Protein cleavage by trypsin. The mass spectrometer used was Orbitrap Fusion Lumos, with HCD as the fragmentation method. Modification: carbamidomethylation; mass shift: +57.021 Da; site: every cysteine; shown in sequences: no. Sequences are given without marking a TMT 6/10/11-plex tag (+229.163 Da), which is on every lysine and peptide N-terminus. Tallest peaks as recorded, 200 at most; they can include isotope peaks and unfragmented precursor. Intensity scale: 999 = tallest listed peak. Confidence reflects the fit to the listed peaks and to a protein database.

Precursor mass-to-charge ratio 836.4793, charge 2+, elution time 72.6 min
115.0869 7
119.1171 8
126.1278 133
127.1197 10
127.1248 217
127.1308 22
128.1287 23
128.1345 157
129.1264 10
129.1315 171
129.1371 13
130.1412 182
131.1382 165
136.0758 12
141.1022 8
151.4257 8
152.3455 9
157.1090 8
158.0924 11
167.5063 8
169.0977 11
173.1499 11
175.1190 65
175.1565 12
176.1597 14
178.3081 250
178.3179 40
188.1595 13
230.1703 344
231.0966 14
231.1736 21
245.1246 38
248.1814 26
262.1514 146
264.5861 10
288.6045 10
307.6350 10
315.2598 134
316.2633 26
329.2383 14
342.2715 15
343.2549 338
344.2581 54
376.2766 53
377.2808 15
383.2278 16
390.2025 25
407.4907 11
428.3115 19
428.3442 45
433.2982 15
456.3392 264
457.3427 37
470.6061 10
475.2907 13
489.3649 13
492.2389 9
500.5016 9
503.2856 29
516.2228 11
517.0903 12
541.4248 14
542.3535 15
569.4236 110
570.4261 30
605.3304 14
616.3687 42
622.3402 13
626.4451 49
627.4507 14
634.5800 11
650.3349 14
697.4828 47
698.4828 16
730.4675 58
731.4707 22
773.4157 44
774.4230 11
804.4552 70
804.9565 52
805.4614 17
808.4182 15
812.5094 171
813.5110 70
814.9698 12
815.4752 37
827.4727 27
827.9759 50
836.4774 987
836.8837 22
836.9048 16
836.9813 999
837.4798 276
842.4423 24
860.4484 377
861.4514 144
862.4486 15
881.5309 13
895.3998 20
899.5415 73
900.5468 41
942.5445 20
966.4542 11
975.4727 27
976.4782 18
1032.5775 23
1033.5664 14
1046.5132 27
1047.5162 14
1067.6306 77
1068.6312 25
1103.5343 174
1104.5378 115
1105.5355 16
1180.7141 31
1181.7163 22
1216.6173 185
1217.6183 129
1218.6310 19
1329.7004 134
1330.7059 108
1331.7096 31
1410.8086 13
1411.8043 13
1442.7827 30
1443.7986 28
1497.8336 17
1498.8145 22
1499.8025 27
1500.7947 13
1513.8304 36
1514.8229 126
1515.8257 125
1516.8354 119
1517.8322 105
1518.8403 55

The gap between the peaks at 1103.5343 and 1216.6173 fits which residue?
They sit 113.0830 apart, and that matches leucine or isoleucine (L/I) (residue mass 113.0841).

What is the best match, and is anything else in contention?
{"LILGADSPAITESR": "99%"}

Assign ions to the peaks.
p^2 iso1 at 836.9813; p^2 at 836.4774; y8 at 860.4484; intact tag at 230.1703; b1 at 343.2549; p^2 iso2 at 837.4798; b2 at 456.3392; reporter ion at 127.1248; y12 at 1216.6173; reporter ion at 130.1412; y11 at 1103.5343; reporter ion at 129.1315; b6 at 812.5094; reporter ion at 131.1382; reporter ion at 128.1345; y2 at 262.1514; y8 iso1 at 861.4514; a1 at 315.2598; y13 at 1329.7004; reporter ion at 126.1278; y12 iso1 at 1217.6183; y11 iso1 at 1104.5378; b3 at 569.4236; y13 iso1 at 1330.7059; b9 at 1067.6306; b7 at 899.5415; b6 iso1 at 813.5110; y1 at 175.1190; b1 iso1 at 344.2581; p-H2O^2 iso1 at 827.9759; b4 at 626.4451; b5 at 697.4828; a2 at 428.3442; y7 at 773.4157; b7 iso1 at 900.5468; y2-NH3 at 245.1246; b2 iso1 at 457.3427; b10 at 1180.7141; y13 iso2 at 1331.7096; b3 iso1 at 570.4261; y10 at 1046.5132; y9 at 975.4727; p-H2O^2 at 827.4727; a1 iso1 at 316.2633; b9 iso1 at 1068.6312; y8-H2O at 842.4423; reporter ion at 128.1287; reporter ion at 127.1308; b10 iso1 at 1181.7163; intact tag iso1 at 231.1736; y12 iso2 at 1218.6310; y9 iso1 at 976.4782; b13 at 1497.8336; b5 iso1 at 698.4828; y11 iso2 at 1105.5355; int. PAIT at 383.2278; y8 iso2 at 862.4486; int. TE at 231.0966; b4 iso1 at 627.4507; a3 at 541.4248; y10 iso1 at 1047.5162; y5 at 605.3304; b7-H2O at 881.5309; b12 at 1410.8086; reporter ion at 129.1371; b12 iso1 at 1411.8043; y7 iso1 at 774.4230; y1-NH3 at 158.0924; int. PA at 169.0977; reporter ion at 127.1197; reporter ion at 129.1264; y4 at 492.2389; y1-H2O at 157.1090; int. PA-CO at 141.1022

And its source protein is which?
Aspartate aminotransferase, cytoplasmic isozyme 1 (ASP2, P46645), residues 85 to 98 (other genes whose proteins hold it: 1).